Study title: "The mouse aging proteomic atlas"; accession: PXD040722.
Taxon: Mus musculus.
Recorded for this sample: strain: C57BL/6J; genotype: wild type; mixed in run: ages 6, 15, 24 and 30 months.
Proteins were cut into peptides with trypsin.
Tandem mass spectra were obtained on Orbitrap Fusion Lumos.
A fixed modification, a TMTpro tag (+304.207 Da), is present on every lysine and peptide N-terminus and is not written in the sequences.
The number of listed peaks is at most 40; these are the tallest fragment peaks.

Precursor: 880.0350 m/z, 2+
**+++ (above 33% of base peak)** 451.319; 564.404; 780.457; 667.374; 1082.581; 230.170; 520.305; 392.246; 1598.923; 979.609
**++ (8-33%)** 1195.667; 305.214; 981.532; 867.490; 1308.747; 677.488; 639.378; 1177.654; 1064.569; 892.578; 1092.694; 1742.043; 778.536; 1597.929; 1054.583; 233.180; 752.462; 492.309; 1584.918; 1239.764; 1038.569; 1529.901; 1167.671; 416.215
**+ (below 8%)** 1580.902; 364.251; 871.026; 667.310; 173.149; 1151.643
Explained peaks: 305.214 intact tag | 364.251 a1 | 392.246 b1 | 416.215 int LSNT | 451.319 y1 | 492.309 a2 | 520.305 b2 | 564.404 y2 | 639.378 a3 | 667.374 b3 | 677.488 y3 | 752.462 a4 | 778.536 y4 | 780.457 b4 | 867.490 b5 | 871.026 parent-H2O²⁺ | 892.578 y5 | 979.609 y6 | 981.532 b6 | 1054.583 a7 | 1064.569 b7-H2O | 1082.581 b7 | 1092.694 y7 | 1167.671 a8 | 1177.654 b8-H2O | 1195.667 b8 | 1239.764 y8 | 1308.747 b9
What it could be: {"SQFLSNTIIK": "near certain, 99%"}
Modifications: only the fixed ones
Mass error: +1.0 ppm
Explained intensity: 82%
Bonds covered: 9 of 9
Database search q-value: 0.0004
From protein: 3 beta-hydroxysteroid dehydrogenase/Delta 5-->4-isomerase type 3 (Hsd3b3, P26150)
Species: Mus musculus
Neutral mass: 1758.055 Da
Order not shown by the fragments: none